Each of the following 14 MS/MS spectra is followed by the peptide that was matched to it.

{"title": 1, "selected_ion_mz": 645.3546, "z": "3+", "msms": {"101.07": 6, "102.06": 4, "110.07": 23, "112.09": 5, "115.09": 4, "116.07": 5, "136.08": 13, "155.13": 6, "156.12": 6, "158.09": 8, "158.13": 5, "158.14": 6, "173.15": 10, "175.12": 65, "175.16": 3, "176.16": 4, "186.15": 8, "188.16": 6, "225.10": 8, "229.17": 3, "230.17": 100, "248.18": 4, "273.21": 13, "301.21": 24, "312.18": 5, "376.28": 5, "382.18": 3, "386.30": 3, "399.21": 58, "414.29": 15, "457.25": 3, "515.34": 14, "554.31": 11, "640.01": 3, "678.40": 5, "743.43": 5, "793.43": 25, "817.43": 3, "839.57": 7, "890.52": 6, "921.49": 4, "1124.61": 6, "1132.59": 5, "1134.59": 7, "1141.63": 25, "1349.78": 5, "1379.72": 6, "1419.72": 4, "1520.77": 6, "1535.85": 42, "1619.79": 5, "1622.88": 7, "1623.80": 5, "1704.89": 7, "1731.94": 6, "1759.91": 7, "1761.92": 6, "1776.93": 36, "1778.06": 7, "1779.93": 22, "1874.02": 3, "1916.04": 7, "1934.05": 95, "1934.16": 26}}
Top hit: (tmt)-ALTYDQAK(tmt)ADSHR - 0.99
Fragment assignments:
175.12 y1
312.18 y2
399.21 y3
1141.63 y8
1419.72 y10
1520.77 y11
817.43 y12++
301.21 b1
414.29 b2
515.34 b3
678.40 b4
793.43 b5
921.49 b6
1349.78 b8
1535.85 b10
1622.88 b11
158.09 y1-NH3
382.18 y3-NH3
1124.61 y8-NH3
273.21 a1
386.30 a2
1934.05 precursor
225.10 internal SH
101.07 Q immonium
110.07 H immonium
112.09 R-NH3 immonium
136.08 Y immonium
230.17 intact tag

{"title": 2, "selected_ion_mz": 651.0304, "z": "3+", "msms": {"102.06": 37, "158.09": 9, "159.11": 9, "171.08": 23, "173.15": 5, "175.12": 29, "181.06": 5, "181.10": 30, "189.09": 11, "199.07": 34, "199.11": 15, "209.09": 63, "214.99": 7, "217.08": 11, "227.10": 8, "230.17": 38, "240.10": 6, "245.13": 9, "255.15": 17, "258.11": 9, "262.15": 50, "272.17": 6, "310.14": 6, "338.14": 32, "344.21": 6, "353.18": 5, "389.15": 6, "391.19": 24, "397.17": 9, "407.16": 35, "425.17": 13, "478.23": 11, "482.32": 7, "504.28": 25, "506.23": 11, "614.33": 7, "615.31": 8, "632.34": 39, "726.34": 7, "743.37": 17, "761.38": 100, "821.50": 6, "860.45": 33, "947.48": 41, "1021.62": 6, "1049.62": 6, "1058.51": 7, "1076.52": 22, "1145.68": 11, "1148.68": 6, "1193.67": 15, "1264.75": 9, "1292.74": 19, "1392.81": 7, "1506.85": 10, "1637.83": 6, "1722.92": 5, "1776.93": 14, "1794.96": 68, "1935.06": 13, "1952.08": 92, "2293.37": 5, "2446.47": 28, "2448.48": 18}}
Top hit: (tmt)-NYK(tmt)NASGVVNSSPR - 0.90
Fragment assignments:
175.12 y1
272.17 y2
344.21 b1
1049.62 b5
1193.67 b7
1292.74 b8
158.09 y1-NH3
255.15 y2-NH3
1021.62 a5
1264.75 a8
230.17 intact tag

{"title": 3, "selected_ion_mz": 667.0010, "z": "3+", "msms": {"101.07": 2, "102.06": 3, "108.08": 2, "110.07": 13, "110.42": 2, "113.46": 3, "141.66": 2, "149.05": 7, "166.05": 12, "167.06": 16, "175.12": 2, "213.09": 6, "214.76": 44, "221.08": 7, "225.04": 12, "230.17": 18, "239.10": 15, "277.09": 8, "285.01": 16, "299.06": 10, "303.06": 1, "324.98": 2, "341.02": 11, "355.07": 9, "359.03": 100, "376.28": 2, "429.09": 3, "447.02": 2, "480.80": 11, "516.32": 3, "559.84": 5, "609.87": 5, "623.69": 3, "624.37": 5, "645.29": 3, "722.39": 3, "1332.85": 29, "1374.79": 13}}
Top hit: (tmt)-MK(tmt)LEASQQNSEEM(ox) - 0.90
Fragment assignments:
166.05 y1
480.80 b4++
516.32 b5++
559.84 b6++
1374.79 b8
277.09 y2-H2O
101.07 Q immonium
102.06 E immonium
230.17 intact tag

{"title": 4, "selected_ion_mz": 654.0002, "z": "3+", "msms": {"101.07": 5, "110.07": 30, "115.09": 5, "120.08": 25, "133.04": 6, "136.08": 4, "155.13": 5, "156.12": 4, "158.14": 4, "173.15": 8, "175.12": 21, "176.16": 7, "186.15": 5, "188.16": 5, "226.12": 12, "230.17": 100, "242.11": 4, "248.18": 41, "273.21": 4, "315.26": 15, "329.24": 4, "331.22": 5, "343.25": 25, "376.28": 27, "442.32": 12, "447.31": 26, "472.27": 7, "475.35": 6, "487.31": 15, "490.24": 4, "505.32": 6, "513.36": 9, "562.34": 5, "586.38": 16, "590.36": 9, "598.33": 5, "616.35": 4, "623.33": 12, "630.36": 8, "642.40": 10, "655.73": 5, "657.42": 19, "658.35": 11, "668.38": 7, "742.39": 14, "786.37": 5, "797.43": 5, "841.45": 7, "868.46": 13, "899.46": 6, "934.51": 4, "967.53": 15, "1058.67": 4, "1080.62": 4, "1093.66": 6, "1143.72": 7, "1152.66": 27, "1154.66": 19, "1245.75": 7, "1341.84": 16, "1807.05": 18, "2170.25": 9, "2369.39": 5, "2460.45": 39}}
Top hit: (tmt)-TVGVAFNQETGHWER - 0.90
Fragment assignments:
175.12 y1
490.24 y3
331.22 b1
487.31 b3
586.38 b4
657.42 b5
101.07 Q immonium
110.07 H immonium
120.08 F immonium
230.17 intact tag

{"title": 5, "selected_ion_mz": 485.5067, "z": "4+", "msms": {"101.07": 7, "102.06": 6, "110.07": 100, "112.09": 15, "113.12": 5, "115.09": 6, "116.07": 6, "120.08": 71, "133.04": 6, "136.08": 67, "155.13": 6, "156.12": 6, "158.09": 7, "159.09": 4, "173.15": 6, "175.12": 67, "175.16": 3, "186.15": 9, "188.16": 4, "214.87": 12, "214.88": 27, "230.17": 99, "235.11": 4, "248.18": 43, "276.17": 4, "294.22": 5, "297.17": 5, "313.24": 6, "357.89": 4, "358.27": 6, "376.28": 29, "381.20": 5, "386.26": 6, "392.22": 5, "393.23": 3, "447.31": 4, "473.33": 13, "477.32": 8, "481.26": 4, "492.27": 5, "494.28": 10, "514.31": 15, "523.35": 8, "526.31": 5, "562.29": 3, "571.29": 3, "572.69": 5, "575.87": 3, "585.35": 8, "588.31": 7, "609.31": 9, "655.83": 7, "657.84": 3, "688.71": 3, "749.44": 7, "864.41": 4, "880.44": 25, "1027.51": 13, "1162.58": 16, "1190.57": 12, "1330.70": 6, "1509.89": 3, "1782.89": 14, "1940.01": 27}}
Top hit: (tmt)-YTDRDFYFASIRR - 0.99
Fragment assignments:
175.12 y1
749.44 y6
1330.70 y10
393.23 b1
494.28 b2
609.31 b3
880.44 b5
1027.51 b6
1190.57 b7
158.09 y1-NH3
514.31 y4-NH3
585.35 y5-NH3
1162.58 a7
481.26 precursor-NH3++++
112.09 R-NH3 immonium
120.08 F immonium
136.08 Y immonium
230.17 intact tag

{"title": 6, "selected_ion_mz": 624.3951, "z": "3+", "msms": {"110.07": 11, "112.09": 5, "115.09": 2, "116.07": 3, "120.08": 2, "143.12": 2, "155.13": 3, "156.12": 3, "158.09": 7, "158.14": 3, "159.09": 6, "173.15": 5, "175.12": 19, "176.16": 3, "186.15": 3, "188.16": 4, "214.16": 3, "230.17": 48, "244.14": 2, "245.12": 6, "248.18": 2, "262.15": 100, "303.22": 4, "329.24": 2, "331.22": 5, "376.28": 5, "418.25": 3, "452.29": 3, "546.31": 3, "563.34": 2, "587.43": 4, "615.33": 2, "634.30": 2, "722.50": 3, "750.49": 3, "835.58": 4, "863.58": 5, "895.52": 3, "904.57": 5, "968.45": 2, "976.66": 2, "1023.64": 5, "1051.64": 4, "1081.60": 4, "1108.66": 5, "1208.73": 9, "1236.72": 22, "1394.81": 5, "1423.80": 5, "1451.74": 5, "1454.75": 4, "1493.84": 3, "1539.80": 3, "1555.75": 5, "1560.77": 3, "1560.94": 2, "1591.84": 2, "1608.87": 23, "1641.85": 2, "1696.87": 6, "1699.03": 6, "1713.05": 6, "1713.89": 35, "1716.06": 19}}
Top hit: (tmt)-K(tmt)YIIYAK(tmt)ER - 0.90
Fragment assignments:
175.12 y1
895.52 y5
587.43 b1
750.49 b2
863.58 b3
976.66 b4
158.09 y1-NH3
722.50 a2
835.58 a3
112.09 R-NH3 immonium
230.17 intact tag

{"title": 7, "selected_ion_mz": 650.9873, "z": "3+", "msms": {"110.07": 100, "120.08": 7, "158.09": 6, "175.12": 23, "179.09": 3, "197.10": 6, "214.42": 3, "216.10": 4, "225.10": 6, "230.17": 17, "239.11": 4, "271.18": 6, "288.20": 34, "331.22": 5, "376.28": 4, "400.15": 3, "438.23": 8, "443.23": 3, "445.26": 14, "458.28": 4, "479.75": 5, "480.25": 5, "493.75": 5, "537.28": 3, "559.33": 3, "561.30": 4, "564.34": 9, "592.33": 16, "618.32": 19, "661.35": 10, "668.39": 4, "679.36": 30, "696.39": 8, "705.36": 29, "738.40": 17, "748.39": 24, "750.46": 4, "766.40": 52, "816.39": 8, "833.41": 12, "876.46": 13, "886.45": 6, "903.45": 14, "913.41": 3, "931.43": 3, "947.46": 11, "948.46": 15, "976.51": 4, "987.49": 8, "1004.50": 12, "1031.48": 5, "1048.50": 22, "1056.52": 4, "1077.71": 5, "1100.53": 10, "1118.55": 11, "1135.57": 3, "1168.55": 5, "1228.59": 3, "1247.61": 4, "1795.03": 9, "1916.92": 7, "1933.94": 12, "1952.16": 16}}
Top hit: (tmt)-TNFSSHTNQSGGSELR - 0.99
Fragment assignments:
175.12 y1
288.20 y2
561.30 y5
618.32 y6
705.36 y7
833.41 y8
947.46 y9
1048.50 y10
331.22 b1
445.26 b2
592.33 b3
679.36 b4
766.40 b5
903.45 b6
1004.50 b7
1118.55 b8
158.09 y1-NH3
271.18 y2-NH3
816.39 y8-NH3
1031.48 y10-NH3
661.35 b4-H2O
748.39 b5-H2O
443.23 b6-H2O++
493.75 b7-H2O++
1100.53 b8-H2O
1228.59 b9-H2O
564.34 a3
738.40 a5
976.51 a7
197.10 internal SH-CO
216.10 internal TN
225.10 internal SH
239.11 internal HT
110.07 H immonium
120.08 F immonium
230.17 intact tag

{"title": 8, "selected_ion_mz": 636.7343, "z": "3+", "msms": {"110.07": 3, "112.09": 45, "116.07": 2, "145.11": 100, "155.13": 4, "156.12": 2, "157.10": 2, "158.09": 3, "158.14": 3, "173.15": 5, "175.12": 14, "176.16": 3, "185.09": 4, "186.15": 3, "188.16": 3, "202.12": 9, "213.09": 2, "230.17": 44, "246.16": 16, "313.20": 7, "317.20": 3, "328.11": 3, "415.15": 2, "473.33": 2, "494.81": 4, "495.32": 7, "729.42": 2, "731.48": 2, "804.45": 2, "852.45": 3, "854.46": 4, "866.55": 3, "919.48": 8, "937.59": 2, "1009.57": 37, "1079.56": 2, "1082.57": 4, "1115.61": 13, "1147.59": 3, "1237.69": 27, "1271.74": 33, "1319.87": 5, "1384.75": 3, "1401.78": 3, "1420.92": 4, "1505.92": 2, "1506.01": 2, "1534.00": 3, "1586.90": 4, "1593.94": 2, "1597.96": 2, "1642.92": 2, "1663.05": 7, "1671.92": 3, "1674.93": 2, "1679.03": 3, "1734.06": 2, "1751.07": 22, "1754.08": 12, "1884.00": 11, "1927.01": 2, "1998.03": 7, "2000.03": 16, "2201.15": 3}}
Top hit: (tmt)-K(tmt)K(tmt)VFETLEAR - 0.90
Fragment assignments:
175.12 y1
246.16 y2
1319.87 b5
1420.92 b6
1534.00 b7
1663.05 b8
158.09 y1-NH3
1506.01 a7
112.09 R-NH3 immonium
230.17 intact tag

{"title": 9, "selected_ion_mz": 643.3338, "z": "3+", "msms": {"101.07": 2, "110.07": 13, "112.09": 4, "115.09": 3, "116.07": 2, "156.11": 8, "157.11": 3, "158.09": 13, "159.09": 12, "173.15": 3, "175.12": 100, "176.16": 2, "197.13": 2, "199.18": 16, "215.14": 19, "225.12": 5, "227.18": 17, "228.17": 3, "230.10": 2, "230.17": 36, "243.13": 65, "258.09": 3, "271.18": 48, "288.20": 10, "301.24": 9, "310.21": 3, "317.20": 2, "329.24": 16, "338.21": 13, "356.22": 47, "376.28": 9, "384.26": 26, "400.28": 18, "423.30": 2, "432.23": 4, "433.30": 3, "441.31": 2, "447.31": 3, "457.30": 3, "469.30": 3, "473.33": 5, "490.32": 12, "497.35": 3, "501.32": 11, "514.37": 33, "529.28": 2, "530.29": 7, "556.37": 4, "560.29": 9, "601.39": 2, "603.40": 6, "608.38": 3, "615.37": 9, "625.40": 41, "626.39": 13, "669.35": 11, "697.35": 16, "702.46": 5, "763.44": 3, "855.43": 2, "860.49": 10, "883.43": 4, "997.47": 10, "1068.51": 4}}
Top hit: (tmt)-SDAGHWNAPC(cam)LGGK(tmt) - 0.90
Fragment assignments:
376.28 y1
433.30 y2
490.32 y3
603.40 y4
763.44 y5
860.49 y6
317.20 b1
432.23 b2
560.29 b4
697.35 b5
883.43 b6
997.47 b7
1068.51 b8
669.35 a5
855.43 a6
110.07 H immonium
159.09 W immonium
230.17 intact tag

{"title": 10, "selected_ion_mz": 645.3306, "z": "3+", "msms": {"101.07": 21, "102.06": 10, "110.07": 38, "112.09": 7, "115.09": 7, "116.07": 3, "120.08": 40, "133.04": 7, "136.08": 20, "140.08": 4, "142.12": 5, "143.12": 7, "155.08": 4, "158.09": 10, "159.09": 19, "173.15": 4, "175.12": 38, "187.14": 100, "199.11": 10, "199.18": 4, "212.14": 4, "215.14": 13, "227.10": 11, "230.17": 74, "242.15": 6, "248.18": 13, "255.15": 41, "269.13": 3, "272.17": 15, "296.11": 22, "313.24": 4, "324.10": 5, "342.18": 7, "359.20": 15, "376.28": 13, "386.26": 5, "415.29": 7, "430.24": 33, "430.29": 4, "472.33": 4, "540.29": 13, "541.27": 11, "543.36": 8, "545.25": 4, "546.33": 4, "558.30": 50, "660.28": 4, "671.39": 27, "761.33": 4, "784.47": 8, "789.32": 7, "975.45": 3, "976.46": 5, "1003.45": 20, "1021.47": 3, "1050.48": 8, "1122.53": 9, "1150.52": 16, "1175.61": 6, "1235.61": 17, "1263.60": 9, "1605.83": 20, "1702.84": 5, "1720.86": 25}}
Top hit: (tmt)-C(cam)PAPSFSWTGAALSPR - 0.90
Fragment assignments:
175.12 y1
272.17 y2
359.20 y3
671.39 y7
1263.60 b9
158.09 y1-NH3
255.15 y2-NH3
342.18 y3-NH3
1235.61 a9
112.09 R-NH3 immonium
120.08 F immonium
133.04 C(cam) immonium
159.09 W immonium
230.17 intact tag

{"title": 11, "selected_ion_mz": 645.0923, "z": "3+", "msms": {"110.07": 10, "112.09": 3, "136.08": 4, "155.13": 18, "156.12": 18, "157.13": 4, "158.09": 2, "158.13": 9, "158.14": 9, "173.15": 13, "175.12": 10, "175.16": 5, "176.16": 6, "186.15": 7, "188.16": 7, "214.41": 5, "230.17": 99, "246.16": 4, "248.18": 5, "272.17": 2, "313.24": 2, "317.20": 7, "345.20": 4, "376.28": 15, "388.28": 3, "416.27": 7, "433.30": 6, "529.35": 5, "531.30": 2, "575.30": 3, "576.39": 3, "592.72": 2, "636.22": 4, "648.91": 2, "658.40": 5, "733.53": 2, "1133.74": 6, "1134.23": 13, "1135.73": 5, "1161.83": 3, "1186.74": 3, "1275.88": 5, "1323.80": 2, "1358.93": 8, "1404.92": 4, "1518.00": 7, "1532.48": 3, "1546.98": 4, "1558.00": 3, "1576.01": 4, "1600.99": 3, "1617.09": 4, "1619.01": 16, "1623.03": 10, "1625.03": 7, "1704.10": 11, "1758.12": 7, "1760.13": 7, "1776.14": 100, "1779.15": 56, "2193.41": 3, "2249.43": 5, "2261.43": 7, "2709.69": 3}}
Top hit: (tmt)-SVIENAK(tmt)K(tmt)K(tmt) - 0.90
Fragment assignments:
376.28 y1
733.53 y2
1161.83 y4
1275.88 y5
1404.92 y6
1518.00 y7
317.20 b1
416.27 b2
529.35 b3
658.40 b4
1558.00 b8
388.28 a2
230.17 intact tag

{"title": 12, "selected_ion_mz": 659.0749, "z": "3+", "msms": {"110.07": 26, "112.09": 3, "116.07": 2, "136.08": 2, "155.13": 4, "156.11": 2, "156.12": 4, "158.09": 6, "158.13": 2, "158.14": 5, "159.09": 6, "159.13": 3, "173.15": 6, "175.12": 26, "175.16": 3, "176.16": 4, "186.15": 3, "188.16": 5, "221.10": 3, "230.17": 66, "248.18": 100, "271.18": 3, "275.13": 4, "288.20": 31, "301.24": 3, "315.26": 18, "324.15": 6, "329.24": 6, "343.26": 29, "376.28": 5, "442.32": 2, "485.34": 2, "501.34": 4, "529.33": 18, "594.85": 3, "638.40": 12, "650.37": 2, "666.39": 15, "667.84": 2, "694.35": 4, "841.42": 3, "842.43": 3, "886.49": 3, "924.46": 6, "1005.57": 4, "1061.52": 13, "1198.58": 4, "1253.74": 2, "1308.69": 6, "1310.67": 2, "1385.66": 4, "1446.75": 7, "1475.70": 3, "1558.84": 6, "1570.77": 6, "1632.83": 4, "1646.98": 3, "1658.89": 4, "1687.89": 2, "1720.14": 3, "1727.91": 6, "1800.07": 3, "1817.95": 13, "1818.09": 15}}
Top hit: (tmt)-VLNSLTQQEK(tmt)K(tmt) - 0.90
Fragment assignments:
376.28 y1
1646.98 y10
329.24 b1
442.32 b2
301.24 a1
230.17 intact tag

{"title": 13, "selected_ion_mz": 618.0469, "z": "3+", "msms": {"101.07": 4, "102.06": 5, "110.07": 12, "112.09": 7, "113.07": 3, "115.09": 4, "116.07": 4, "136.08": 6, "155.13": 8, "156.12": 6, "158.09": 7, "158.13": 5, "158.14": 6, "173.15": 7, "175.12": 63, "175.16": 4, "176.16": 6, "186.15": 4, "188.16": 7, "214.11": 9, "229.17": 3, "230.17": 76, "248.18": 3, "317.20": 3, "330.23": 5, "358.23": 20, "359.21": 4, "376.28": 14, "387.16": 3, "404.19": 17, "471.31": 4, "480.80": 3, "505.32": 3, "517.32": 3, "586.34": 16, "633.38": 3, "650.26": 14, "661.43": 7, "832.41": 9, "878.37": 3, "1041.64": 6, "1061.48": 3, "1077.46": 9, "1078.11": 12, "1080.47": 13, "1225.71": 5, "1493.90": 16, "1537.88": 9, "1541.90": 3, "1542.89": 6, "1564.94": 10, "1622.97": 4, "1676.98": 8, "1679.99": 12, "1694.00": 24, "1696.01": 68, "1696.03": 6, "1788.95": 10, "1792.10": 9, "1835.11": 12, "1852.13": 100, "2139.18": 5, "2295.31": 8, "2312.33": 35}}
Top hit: (tmt)-EK(tmt)QK(tmt)YEALR - 0.90
Fragment assignments:
175.12 y1
359.21 b1
1493.90 b6
1564.94 b7
158.09 y1-NH3
1852.13 precursor
101.07 Q immonium
102.06 E immonium
112.09 R-NH3 immonium
136.08 Y immonium
230.17 intact tag

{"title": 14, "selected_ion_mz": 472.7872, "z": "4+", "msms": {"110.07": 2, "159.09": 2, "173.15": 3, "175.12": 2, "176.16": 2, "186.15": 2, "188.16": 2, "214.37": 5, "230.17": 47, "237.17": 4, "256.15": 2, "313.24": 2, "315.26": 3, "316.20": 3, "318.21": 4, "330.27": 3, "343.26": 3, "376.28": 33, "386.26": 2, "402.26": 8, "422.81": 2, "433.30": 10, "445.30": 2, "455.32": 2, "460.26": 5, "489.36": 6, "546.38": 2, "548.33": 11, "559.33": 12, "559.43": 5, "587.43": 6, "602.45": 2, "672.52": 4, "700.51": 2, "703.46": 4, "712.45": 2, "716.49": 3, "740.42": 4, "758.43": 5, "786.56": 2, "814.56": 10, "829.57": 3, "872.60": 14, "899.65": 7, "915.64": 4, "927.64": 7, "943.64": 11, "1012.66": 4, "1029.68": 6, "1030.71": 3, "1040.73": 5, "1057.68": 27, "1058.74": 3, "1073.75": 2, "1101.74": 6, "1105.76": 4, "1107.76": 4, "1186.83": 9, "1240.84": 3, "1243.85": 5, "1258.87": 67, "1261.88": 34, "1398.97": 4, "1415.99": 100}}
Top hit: (tmt)-IATK(tmt)ANPWDGK(tmt) - 0.99
Fragment assignments:
376.28 y1
433.30 y2
548.33 y3
343.26 b1
872.60 b4
943.64 b5
1057.68 b6
315.26 a1
915.64 a5
1029.68 a6
159.09 W immonium
230.17 intact tag

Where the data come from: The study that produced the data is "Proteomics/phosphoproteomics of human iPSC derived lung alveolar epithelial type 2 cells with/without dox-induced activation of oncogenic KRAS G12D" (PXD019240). organism=Homo sapiens. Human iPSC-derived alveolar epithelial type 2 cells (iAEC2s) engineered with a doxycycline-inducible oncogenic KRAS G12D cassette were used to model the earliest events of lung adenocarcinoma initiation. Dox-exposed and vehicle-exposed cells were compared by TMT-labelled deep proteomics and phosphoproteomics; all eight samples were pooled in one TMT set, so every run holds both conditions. Proteins were digested with trypsin. The instrument in this experiment was Q Exactive HF-X. Peaks come from MaxQuant's processed lists, in which most multiply charged fragments are given as 1+.